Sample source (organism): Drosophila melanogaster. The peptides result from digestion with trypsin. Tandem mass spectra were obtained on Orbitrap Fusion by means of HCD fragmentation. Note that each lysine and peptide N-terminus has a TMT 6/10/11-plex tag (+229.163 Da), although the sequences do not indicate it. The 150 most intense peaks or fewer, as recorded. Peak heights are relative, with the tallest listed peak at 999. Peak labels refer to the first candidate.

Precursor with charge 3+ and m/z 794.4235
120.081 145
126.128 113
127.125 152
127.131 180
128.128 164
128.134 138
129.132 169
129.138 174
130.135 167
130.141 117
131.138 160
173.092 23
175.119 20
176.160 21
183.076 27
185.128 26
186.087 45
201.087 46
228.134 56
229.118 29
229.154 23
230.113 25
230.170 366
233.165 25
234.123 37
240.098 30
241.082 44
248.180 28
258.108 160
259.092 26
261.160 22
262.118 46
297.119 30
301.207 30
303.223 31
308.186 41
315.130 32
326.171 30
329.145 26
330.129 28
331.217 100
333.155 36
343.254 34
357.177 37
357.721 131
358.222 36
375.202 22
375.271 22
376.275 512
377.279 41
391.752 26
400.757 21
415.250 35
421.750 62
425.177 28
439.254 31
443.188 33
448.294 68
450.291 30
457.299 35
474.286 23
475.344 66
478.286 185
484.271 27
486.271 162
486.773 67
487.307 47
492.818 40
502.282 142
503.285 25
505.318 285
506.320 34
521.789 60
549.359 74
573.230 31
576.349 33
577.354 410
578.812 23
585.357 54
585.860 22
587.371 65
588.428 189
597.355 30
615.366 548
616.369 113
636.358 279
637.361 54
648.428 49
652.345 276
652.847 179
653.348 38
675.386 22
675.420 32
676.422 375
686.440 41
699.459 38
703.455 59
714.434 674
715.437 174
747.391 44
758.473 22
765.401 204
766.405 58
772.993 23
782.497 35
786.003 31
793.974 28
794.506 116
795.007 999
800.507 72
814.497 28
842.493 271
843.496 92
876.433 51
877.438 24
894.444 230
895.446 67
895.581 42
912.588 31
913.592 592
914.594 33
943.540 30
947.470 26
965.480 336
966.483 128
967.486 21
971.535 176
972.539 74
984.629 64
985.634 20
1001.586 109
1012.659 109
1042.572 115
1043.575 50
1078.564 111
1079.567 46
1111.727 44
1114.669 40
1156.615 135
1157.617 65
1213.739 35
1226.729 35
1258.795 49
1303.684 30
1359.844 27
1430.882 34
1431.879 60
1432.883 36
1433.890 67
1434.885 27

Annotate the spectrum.
376.28 is y1 +K, 505.32 is y2 +E, 636.36 is y3 +M, 765.40 is y4 +E, 894.44 is y5 +E, 965.48 is y6 +A, 1078.56 is y7 +L, 301.21 is b1 +A, 415.25 is b2 +N, 502.28 is b3 +S, 615.37 is b4 +L, 714.43 is b5 +V, 842.49 is b6 +Q, 971.54 is b7 +E, 1042.57 is b8 +A, 1156.62 is b9 +N, 1303.68 is b10 +F, 487.31 is y2-H2O, 747.39 is y4-H2O, 876.43 is y5-H2O, 947.47 is y6-H2O, 484.27 is b3-H2O, 597.36 is b4-H2O, 474.29 is a3, 587.37 is a4, 686.44 is a5, 814.50 is a6, 943.54 is a7, 173.09 is int. EA-CO, 183.08 is int. EA-H2O, 185.13 is int. LA, 186.09 is int. AN, 201.09 is int. EA, 228.13 is int. VQ, 230.11 is int. QE-CO, 233.17 is int. FL-CO, 234.12 is int. NF-CO, 240.10 is int. QE-H2O, 241.08 is int. EE-H2O, 258.11 is int. QE, 259.09 is int. EE, 261.16 is int. FL, 262.12 is int. NF, 297.12 is int. EAN-H2O, 315.13 is int. EAN, 329.15 is int. QEA, 330.13 is int. AEE, 333.16 is int. ANF, 357.18 is int. VQE, 375.20 is int. NFL, 443.19 is int. QEAN, 120.08 is imm(F), 230.17 is tag ion, 126.13 is tag reporter, 127.13 is tag reporter, 127.13 is tag reporter, 128.13 is tag reporter, 128.13 is tag reporter, 129.13 is tag reporter, 129.14 is tag reporter, 130.14 is tag reporter, 130.14 is tag reporter, 131.14 is tag reporter, 377.28 is y1 M+1, 503.29 is b3 M+1, 506.32 is y2 M+1, 616.37 is b4 M+1, 637.36 is y3 M+1, 715.44 is b5 M+1, 766.41 is y4 M+1, 843.50 is b6 M+1, 877.44 is y5-H2O M+1, 895.45 is y5 M+1, 966.48 is y6 M+1, 967.49 is y6 M+2, 972.54 is b7 M+1, 1043.58 is b8 M+1, 1079.57 is y7 M+1, 1157.62 is b9 M+1

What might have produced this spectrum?
#1 ANSLVQEANFLAEEMEK (90%)

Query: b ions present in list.
b1, b2, b3, b4, b5, b6, b7, b8, b9 and b10.